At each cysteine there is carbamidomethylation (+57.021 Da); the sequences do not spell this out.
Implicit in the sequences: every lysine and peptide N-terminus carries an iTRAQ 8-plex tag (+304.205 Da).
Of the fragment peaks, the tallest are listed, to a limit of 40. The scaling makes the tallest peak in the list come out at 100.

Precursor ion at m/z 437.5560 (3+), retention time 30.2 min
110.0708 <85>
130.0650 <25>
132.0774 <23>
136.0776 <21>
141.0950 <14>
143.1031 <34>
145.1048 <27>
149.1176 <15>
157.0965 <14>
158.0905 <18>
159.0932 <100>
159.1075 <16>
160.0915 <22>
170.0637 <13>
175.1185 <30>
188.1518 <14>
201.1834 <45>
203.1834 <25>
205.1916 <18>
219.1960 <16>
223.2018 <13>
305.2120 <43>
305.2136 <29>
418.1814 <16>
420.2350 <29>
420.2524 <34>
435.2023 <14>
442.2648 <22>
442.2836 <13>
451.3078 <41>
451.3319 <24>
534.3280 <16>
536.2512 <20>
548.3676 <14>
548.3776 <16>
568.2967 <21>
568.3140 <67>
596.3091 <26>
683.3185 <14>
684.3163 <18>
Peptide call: HWFTMER
Reliability: 0.99
Lower-ranked matches: none found
PTMs: only the fixed ones
Elemental formula: C53[13C]7H87N16[15N]O14S
Monoisotopic mass: 1309.6544 Da
Share of listed intensity explained: 34%
Bond coverage: 5 of 6
Protein match: ATPase H+ transporting accessory protein 1 (ATP6AP1, A0ABI7VTV7)
Position in protein: 333-339
Protein's organism: Felis catus
Observed mass: 1309.646 Da
Residues whose order the peaks leave open: M5-E6
Peaks accounted for:
110.0708: imm. H
158.0905: y1-NH3+
159.0932: imm. W
175.1185: y1+
305.2120: tag ion
418.1814: y3-NH3+
435.2023: y3+
442.2648: b1+
536.2512: y4+
683.3185: y5+

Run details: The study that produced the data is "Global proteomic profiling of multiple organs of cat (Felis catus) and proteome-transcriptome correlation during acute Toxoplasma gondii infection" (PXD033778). The sample is from Felis catus. Conditions of this sample: time: 7 days post-infection. The enzyme used for digestion was trypsin. Note that the instrument was TripleTOF 5600.